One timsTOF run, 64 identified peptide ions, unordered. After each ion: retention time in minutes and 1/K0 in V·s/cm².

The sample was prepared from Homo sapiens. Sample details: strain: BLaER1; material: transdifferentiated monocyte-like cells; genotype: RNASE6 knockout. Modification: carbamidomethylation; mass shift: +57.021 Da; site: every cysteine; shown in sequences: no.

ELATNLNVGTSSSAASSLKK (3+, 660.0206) RT 39.0 min; 1/K0 = 0.949
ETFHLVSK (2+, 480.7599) RT 18.4 min; 1/K0 = 0.805
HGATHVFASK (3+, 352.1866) RT 2.8 min; 1/K0 = 0.725
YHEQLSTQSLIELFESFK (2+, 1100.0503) RT 91.2 min; 1/K0 = 1.222
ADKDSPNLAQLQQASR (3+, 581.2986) RT 30.2 min; 1/K0 = 0.800
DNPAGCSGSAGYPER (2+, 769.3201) RT 14.3 min; 1/K0 = 0.972
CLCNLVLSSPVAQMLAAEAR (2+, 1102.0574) RT 90.8 min; 1/K0 = 1.239
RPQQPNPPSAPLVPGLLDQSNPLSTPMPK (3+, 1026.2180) RT 78.4 min; 1/K0 = 1.046
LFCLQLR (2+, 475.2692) RT 62.9 min; 1/K0 = 0.848
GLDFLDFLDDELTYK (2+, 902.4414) RT 95.2 min; 1/K0 = 1.120
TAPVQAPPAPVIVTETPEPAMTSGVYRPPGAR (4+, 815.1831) RT 71.0 min; 1/K0 = 1.084
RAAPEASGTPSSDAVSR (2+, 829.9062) RT 8.9 min; 1/K0 = 1.049
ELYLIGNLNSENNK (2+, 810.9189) RT 64.8 min; 1/K0 = 1.037
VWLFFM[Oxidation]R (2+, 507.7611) RT 78.2 min; 1/K0 = 0.829
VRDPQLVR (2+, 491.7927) RT 9.5 min; 1/K0 = 0.843
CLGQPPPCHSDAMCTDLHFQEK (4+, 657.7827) RT 43.2 min; 1/K0 = 0.915
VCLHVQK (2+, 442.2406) RT 8.1 min; 1/K0 = 0.798
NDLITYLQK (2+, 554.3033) RT 56.5 min; 1/K0 = 0.861
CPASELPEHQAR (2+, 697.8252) RT 9.4 min; 1/K0 = 0.975
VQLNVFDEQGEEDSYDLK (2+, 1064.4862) RT 69.9 min; 1/K0 = 1.169
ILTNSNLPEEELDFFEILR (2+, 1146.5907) RT 92.7 min; 1/K0 = 1.246
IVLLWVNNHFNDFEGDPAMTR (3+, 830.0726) RT 83.2 min; 1/K0 = 0.951
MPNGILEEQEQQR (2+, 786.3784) RT 35.7 min; 1/K0 = 1.015
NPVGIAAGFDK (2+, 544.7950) RT 41.1 min; 1/K0 = 0.864
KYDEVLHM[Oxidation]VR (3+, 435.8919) RT 17.4 min; 1/K0 = 0.788
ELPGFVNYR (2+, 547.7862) RT 53.2 min; 1/K0 = 0.872
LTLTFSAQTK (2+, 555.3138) RT 47.2 min; 1/K0 = 0.883
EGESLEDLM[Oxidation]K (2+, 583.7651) RT 29.5 min; 1/K0 = 0.886
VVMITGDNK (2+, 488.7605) RT 17.4 min; 1/K0 = 0.834
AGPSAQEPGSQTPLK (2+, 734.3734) RT 18.6 min; 1/K0 = 0.971
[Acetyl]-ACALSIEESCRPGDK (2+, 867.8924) RT 31.0 min; 1/K0 = 1.090
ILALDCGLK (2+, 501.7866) RT 48.9 min; 1/K0 = 0.861
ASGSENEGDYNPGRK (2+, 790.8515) RT 6.6 min; 1/K0 = 1.001
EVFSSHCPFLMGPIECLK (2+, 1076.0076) RT 78.0 min; 1/K0 = 1.226
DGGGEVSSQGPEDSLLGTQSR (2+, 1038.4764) RT 48.1 min; 1/K0 = 1.135
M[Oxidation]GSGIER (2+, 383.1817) RT 2.9 min; 1/K0 = 0.731
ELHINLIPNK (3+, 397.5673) RT 49.3 min; 1/K0 = 0.761
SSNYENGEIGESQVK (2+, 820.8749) RT 20.8 min; 1/K0 = 1.013
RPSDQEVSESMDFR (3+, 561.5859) RT 30.3 min; 1/K0 = 0.813
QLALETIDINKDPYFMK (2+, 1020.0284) RT 74.9 min; 1/K0 = 1.214
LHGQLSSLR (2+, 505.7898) RT 12.0 min; 1/K0 = 0.846
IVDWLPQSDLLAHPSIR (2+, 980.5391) RT 77.8 min; 1/K0 = 1.188
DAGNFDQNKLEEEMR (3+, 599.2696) RT 44.9 min; 1/K0 = 0.836
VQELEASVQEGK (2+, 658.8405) RT 21.3 min; 1/K0 = 0.946
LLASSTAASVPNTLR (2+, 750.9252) RT 46.7 min; 1/K0 = 1.009
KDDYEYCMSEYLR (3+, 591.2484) RT 56.0 min; 1/K0 = 0.812
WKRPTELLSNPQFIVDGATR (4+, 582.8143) RT 68.4 min; 1/K0 = 0.785
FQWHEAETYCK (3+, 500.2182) RT 31.1 min; 1/K0 = 0.796
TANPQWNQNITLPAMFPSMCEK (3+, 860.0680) RT 84.8 min; 1/K0 = 0.965
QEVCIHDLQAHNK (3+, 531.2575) RT 14.5 min; 1/K0 = 0.793
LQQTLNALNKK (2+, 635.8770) RT 15.5 min; 1/K0 = 0.966
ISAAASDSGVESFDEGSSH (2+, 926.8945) RT 37.1 min; 1/K0 = 1.050
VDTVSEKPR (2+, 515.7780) RT 6.0 min; 1/K0 = 0.869
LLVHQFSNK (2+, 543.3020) RT 17.4 min; 1/K0 = 0.872
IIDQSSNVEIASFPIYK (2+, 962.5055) RT 73.3 min; 1/K0 = 1.126
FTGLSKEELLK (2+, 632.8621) RT 40.3 min; 1/K0 = 0.984
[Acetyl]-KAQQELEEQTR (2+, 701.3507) RT 11.1 min; 1/K0 = 0.953
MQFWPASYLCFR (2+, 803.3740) RT 87.2 min; 1/K0 = 1.036
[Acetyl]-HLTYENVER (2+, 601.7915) RT 20.8 min; 1/K0 = 0.915
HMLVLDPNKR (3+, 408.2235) RT 17.2 min; 1/K0 = 0.739
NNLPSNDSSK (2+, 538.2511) RT 6.2 min; 1/K0 = 0.861
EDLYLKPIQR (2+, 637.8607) RT 35.6 min; 1/K0 = 0.950
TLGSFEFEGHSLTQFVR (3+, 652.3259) RT 76.1 min; 1/K0 = 0.850
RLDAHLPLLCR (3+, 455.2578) RT 47.0 min; 1/K0 = 0.802